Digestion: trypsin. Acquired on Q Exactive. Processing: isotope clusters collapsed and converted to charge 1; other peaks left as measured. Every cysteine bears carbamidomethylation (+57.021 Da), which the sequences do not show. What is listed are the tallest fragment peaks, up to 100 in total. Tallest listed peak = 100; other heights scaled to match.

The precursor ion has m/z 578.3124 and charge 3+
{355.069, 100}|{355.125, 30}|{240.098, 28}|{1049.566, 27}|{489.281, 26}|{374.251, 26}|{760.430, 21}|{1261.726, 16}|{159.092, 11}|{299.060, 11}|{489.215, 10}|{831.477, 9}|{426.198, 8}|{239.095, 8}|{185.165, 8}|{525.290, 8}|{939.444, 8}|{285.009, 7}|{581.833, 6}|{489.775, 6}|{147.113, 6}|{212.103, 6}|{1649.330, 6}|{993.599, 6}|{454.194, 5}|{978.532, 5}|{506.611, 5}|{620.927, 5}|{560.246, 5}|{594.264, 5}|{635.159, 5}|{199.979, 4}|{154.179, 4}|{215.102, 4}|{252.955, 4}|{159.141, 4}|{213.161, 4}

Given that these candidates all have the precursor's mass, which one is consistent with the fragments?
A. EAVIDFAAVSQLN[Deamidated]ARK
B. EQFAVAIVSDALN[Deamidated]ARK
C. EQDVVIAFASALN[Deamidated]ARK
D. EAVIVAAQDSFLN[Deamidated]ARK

C
b and y ions that find a matching peak: 3 for A, 3 for B, 10 for C and 3 for D.

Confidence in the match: 99%
Fragment matches: 147.113 y1, 185.165 internal VI-28, 213.161 internal VI, 215.102 internal DV, 240.098 b2-18, 355.125 b3-18, 374.251 y3, 454.194 b4-18, 489.281 y4, 489.775 y9^2, 525.290 y10^2, 581.833 y11^2, 760.430 y7, 978.532 y9, 1049.566 y10, 1261.726 y12